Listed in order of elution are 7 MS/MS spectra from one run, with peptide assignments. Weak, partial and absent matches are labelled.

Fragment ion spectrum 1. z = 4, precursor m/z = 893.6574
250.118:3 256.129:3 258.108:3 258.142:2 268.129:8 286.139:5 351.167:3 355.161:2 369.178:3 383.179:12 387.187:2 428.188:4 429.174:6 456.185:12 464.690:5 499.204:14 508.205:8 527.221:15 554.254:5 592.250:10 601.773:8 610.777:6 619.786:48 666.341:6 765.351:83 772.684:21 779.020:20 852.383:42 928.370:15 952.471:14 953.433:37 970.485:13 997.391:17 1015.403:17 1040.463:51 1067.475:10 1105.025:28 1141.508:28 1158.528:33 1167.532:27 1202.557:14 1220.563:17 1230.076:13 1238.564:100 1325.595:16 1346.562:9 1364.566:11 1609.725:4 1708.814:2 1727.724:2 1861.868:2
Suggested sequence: SGSSHASQDASVSYPQHHVGNLSPTSTSPNSYER - near certain
Interpreted peaks:
250.118 3 n/a
256.129 3 n/a
258.108 3 n/a
258.142 2 int(ASV)
268.129 8 int(SPT-H2O)
286.139 5 int(SPT)
351.167 3 n/a
355.161 2 n/a
369.178 3 n/a
383.179 12 y6++
387.187 2 int(PTST)
428.188 4 a5+
429.174 6 b9++
456.185 12 b5+
464.690 5 b10++
499.204 14 b11-H2O++
508.205 8 b11++
527.221 15 b6+
554.254 5 y4+
592.250 10 b13-H2O++
601.773 8 n/a
610.777 6 y11-H2O++
619.786 48 y11++
666.341 6 n/a
765.351 83 y6+
772.684 21 n/a
779.020 20 n/a
852.383 42 y7+
928.370 15 b10+
952.471 14 n/a
953.433 37 y8+
970.485 13 n/a
997.391 17 b11-H2O+
1015.403 17 b11+
1040.463 51 y9+
1067.475 10 b21++
1105.025 28 n/a
1141.508 28 y10+
1158.528 33 b23-H2O++
1167.532 27 b23++
1202.557 14 n/a
1220.563 17 y11-H2O+
1230.076 13 n/a
1238.564 100 y11+
1325.595 16 y12+
1346.562 9 b14-H2O+
1364.566 11 b14+
1609.725 4 y15+
1708.814 2 y16+
1727.724 2 n/a
1861.868 2 n/a

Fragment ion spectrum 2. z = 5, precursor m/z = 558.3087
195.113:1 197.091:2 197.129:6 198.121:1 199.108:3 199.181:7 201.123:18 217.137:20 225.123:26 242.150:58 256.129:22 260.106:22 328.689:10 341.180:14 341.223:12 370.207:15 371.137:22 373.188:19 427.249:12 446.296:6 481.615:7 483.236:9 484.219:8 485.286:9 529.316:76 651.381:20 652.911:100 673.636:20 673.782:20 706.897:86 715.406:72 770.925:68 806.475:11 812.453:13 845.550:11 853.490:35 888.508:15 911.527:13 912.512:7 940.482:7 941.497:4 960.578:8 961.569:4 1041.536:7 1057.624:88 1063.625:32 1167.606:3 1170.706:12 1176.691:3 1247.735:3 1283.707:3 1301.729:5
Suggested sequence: VNKDNLTDLYVQHAIPLPQRDLPK - toss-up
Interpreted peaks:
195.113 1 n/a
197.091 2 b2-NH3+
197.129 6 n/a
198.121 1 n/a
199.108 3 n/a
199.181 7 n/a
201.123 18 n/a
217.137 20 n/a
225.123 26 n/a
242.150 58 n/a
256.129 22 n/a
260.106 22 n/a
328.689 10 n/a
341.180 14 n/a
341.223 12 n/a
370.207 15 y6-NH3++
371.137 22 n/a
373.188 19 n/a
427.249 12 y7++
446.296 6 n/a
481.615 7 n/a
483.236 9 n/a
484.219 8 n/a
485.286 9 n/a
529.316 76 n/a
651.381 20 n/a
652.911 100 n/a
673.636 20 n/a
673.782 20 n/a
706.897 86 n/a
715.406 72 n/a
770.925 68 n/a
806.475 11 y14++
812.453 13 n/a
845.550 11 n/a
853.490 35 y7+
888.508 15 n/a
911.527 13 n/a
912.512 7 n/a
940.482 7 n/a
941.497 4 n/a
960.578 8 n/a
961.569 4 n/a
1041.536 7 n/a
1057.624 88 n/a
1063.625 32 y9+
1167.606 3 n/a
1170.706 12 n/a
1176.691 3 y10+
1247.735 3 y11+
1283.707 3 n/a
1301.729 5 n/a

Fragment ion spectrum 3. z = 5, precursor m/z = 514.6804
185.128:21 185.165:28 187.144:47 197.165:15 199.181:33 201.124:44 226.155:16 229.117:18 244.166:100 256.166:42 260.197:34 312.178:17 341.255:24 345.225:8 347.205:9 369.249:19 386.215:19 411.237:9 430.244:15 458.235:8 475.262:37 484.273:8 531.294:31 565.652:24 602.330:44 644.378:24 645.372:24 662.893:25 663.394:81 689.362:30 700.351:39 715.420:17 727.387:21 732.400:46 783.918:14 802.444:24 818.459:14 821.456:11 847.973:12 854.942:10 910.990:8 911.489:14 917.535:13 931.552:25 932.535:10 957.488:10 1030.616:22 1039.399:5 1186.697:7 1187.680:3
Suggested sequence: KIVDQIRPDRQTLMWSATWPK - very likely
Interpreted peaks:
185.128 21 n/a
185.165 28 n/a
187.144 47 n/a
197.165 15 n/a
199.181 33 n/a
201.124 44 n/a
226.155 16 y2-H2O+
229.117 18 n/a
244.166 100 y2+
256.166 42 n/a
260.197 34 n/a
312.178 17 n/a
341.255 24 b3+
345.225 8 n/a
347.205 9 n/a
369.249 19 n/a
386.215 19 int(RQT)
411.237 9 n/a
430.244 15 y3+
458.235 8 n/a
475.262 37 n/a
484.273 8 b12+++
531.294 31 y4+
565.652 24 b14+++
602.330 44 y5+
644.378 24 n/a
645.372 24 n/a
662.893 25 n/a
663.394 81 n/a
689.362 30 y6+
700.351 39 n/a
715.420 17 n/a
727.387 21 n/a
732.400 46 n/a
783.918 14 n/a
802.444 24 n/a
818.459 14 n/a
821.456 11 n/a
847.973 12 b14++
854.942 10 n/a
910.990 8 n/a
911.489 14 n/a
917.535 13 n/a
931.552 25 n/a
932.535 10 n/a
957.488 10 n/a
1030.616 22 n/a
1039.399 5 n/a
1186.697 7 n/a
1187.680 3 n/a
Looks chimeric with: KDIEDVLSGIQTAR (3+, m/z 515.61): y3+ 347.205, y4+ 475.262, y6+ 645.372, b6+ 700.351, y7+ 732.400, b9+ 957.488

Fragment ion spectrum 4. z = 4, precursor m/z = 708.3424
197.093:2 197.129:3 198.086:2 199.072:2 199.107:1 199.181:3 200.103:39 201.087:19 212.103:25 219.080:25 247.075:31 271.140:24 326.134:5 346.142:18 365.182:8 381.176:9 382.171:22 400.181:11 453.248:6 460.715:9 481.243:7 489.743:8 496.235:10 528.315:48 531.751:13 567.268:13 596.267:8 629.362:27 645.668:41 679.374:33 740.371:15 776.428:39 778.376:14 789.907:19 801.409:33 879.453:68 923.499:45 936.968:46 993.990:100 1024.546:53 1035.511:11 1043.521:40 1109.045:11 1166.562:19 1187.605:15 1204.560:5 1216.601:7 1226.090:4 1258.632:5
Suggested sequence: EAAQVDMVNDGVEDLRGKYGTMIYR - very likely
Interpreted peaks:
197.093 2 n/a
197.129 3 n/a
198.086 2 n/a
199.072 2 n/a
199.107 1 n/a
199.181 3 n/a
200.103 39 int(AQ)
201.087 19 b2+
212.103 25 n/a
219.080 25 int(DM-CO)
247.075 31 int(DM)
271.140 24 int(AAQ)
326.134 5 n/a
346.142 18 int(VDM)
365.182 8 n/a
381.176 9 n/a
382.171 22 b4-H2O+
400.181 11 b4+
453.248 6 y11+++
460.715 9 n/a
481.243 7 b5-H2O+
489.743 8 n/a
496.235 10 n/a
528.315 48 n/a
531.751 13 n/a
567.268 13 n/a
596.267 8 b6-H2O+
629.362 27 n/a
645.668 41 n/a
679.374 33 y11++
740.371 15 y6+
776.428 39 n/a
778.376 14 n/a
789.907 19 n/a
801.409 33 y13++
879.453 68 y15++
923.499 45 n/a
936.968 46 y16++
993.990 100 y17++
1024.546 53 n/a
1035.511 11 n/a
1043.521 40 y18++
1109.045 11 y19++
1166.562 19 y20++
1187.605 15 n/a
1204.560 5 n/a
1216.601 7 n/a
1226.090 4 n/a
1258.632 5 n/a
Looks chimeric with: GTAYTFFTPGNLK (2+, m/z 708.86): y5+ 528.315, y6+ 629.362, y7+ 776.428, y8+ 923.499, y9+ 1024.546, y10+ 1187.605

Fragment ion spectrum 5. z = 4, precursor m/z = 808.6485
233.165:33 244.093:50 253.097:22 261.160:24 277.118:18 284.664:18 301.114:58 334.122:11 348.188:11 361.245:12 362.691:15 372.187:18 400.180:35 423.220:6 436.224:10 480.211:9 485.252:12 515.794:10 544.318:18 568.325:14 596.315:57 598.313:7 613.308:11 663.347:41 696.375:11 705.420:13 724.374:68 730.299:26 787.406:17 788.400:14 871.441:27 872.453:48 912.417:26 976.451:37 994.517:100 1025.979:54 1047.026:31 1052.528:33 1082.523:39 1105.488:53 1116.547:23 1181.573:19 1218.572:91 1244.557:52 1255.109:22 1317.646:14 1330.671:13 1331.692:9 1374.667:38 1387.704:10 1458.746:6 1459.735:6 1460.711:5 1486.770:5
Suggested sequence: GREGPVQFEEDPFGLDKFLEEAKQHGGSK - very likely
Interpreted peaks:
233.165 33 n/a
244.093 50 n/a
253.097 22 n/a
261.160 24 n/a
277.118 18 n/a
284.664 18 n/a
301.114 58 n/a
334.122 11 n/a
348.188 11 y4+
361.245 12 n/a
362.691 15 b7++
372.187 18 n/a
400.180 35 n/a
423.220 6 n/a
436.224 10 b8++
480.211 9 n/a
485.252 12 y5+
515.794 10 n/a
544.318 18 n/a
568.325 14 n/a
596.315 57 b6+
598.313 7 n/a
613.308 11 y6+
663.347 41 y18+++
696.375 11 a7+
705.420 13 n/a
724.374 68 b7+
730.299 26 n/a
787.406 17 y14++
788.400 14 n/a
871.441 27 b8+
872.453 48 y16++
912.417 26 n/a
976.451 37 n/a
994.517 100 y18++
1025.979 54 n/a
1047.026 31 n/a
1052.528 33 n/a
1082.523 39 n/a
1105.488 53 n/a
1116.547 23 y20++
1181.573 19 n/a
1218.572 91 n/a
1244.557 52 b11+
1255.109 22 n/a
1317.646 14 n/a
1330.671 13 y12+
1331.692 9 n/a
1374.667 38 n/a
1387.704 10 n/a
1458.746 6 n/a
1459.735 6 n/a
1460.711 5 n/a
1486.770 5 n/a

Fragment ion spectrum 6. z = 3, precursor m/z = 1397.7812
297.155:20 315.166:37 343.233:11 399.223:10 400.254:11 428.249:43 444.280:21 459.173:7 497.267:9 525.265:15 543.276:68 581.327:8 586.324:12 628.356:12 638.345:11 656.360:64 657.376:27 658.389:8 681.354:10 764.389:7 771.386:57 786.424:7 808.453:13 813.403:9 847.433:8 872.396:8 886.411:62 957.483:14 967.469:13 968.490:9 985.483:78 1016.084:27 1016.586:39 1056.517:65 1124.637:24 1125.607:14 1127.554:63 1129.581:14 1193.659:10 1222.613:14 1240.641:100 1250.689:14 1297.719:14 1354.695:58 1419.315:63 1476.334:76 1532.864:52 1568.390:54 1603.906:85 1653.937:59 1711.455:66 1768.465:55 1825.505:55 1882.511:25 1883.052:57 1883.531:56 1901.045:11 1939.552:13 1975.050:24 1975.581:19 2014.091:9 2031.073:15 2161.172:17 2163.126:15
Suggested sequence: GKEIDIDDVAAINPELLQLLPLRPKDSLPLQENVTVPK - very likely
Interpreted peaks:
297.155 20 b3-H2O+
315.166 37 b3+
343.233 11 y3+
399.223 10 n/a
400.254 11 a4+
428.249 43 b4+
444.280 21 y4+
459.173 7 int(DIDD)
497.267 9 n/a
525.265 15 b5-H2O+
543.276 68 b5+
581.327 8 int(PELLQ)
586.324 12 n/a
628.356 12 n/a
638.345 11 b6-H2O+
656.360 64 b6+
657.376 27 n/a
658.389 8 n/a
681.354 10 int(PLQENV)
764.389 7 n/a
771.386 57 b7+
786.424 7 y7+
808.453 13 n/a
813.403 9 n/a
847.433 8 b16++
872.396 8 n/a
886.411 62 b8+
957.483 14 a9+
967.469 13 b9-H2O+
968.490 9 n/a
985.483 78 b9+
1016.084 27 y18++
1016.586 39 y18++ M+1
1056.517 65 b10+
1124.637 24 y10+
1125.607 14 n/a
1127.554 63 b11+
1129.581 14 n/a
1193.659 10 n/a
1222.613 14 b12-H2O+
1240.641 100 b12+
1250.689 14 n/a
1297.719 14 n/a
1354.695 58 b13+
1419.315 63 y25++
1476.334 76 y26++
1532.864 52 y27++
1568.390 54 y28++
1603.906 85 y29++
1653.937 59 n/a
1711.455 66 n/a
1768.465 55 y32++
1825.505 55 n/a
1882.511 25 n/a
1883.052 57 n/a
1883.531 56 n/a
1901.045 11 n/a
1939.552 13 n/a
1975.050 24 n/a
1975.581 19 n/a
2014.091 9 b37-H2O++
2031.073 15 b19-NH3+
2161.172 17 b20+
2163.126 15 n/a

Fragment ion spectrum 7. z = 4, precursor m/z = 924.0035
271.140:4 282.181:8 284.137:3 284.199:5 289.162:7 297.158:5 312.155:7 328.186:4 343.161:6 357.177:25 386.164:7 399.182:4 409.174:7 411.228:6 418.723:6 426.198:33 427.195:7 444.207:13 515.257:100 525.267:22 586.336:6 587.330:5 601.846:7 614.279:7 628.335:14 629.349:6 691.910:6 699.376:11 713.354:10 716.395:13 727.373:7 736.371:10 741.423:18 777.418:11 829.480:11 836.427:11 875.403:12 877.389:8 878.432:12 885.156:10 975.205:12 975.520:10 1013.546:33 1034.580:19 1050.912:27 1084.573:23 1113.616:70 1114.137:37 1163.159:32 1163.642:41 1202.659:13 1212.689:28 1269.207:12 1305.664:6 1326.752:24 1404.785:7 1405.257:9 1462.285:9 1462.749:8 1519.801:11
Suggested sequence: DQLSVLDNGVDIVVGTPGRLDDLVSTGKLNLSQVR - very likely
Interpreted peaks:
271.140 4 int(NGV)
282.181 8 n/a
284.137 3 n/a
284.199 5 n/a
289.162 7 n/a
297.158 5 n/a
312.155 7 n/a
328.186 4 int(VLD)
343.161 6 int(LDN)
357.177 25 b3+
386.164 7 n/a
399.182 4 n/a
409.174 7 n/a
411.228 6 n/a
418.723 6 n/a
426.198 33 b4-H2O+
427.195 7 n/a
444.207 13 b4+
515.257 100 n/a
525.267 22 b5-H2O+
586.336 6 n/a
587.330 5 n/a
601.846 7 y11++
614.279 7 n/a
628.335 14 n/a
629.349 6 n/a
691.910 6 n/a
699.376 11 y6-NH3+
713.354 10 n/a
716.395 13 y6+
727.373 7 n/a
736.371 10 n/a
741.423 18 n/a
777.418 11 n/a
829.480 11 y7+
836.427 11 n/a
875.403 12 n/a
877.389 8 n/a
878.432 12 n/a
885.156 10 n/a
975.205 12 n/a
975.520 10 n/a
1013.546 33 n/a
1034.580 19 y19++
1050.912 27 y30+++
1084.573 23 n/a
1113.616 70 y21++
1114.137 37 n/a
1163.159 32 y22++
1163.642 41 n/a
1202.659 13 n/a
1212.689 28 y23++
1269.207 12 y24++
1305.664 6 n/a
1326.752 24 y25++
1404.785 7 y27++
1405.257 9 n/a
1462.285 9 n/a
1462.749 8 n/a
1519.801 11 n/a

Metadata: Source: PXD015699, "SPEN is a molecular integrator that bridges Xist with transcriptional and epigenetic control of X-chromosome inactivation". The material is from Mus musculus. Sample conditions: material: nuclear extract; extract: GFP-trap immunoprecipitate. The peptides result from digestion with trypsin. Mass spectrometer Q Exactive HF-X, fragmentation HCD.